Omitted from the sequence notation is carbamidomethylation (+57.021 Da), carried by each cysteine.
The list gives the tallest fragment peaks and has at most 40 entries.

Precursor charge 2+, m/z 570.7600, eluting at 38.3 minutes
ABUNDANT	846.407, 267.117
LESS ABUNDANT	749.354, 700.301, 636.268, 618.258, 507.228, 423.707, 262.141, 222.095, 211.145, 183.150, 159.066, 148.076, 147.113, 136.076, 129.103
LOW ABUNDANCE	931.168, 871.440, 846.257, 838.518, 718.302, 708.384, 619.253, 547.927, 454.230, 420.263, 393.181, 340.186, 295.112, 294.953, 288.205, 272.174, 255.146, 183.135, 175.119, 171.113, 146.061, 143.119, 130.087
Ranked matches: {"MYPIQ(+0.98)NMDK": "good"}
Molecular formula: C49H77N11O16S2 | Bond coverage: 7 of 8 | Observed mass: 1139.505 Da | Order not shown by the fragments: M1-Y2
Fragment matches: y1 (147.113); y2 (262.141); y3 (393.181); y4 (507.228); y5 (636.268); y6 (749.354); y7 (846.407); y7++ (423.707); b2 (295.112); y1-H2O (129.103); y1-NH3 (130.087); y5-H2O (618.258); a2 (267.117); int(PI-CO) (183.150); int(PI) (211.145); int(PIQ(+0.98)) (340.186); int(PIQ(+0.98)N) (454.230); int(PIQ(+0.98)NMD) (700.301); immonium Y (136.076)

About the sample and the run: Species sampled: Homo sapiens. MS2 fragmentation method: HCD.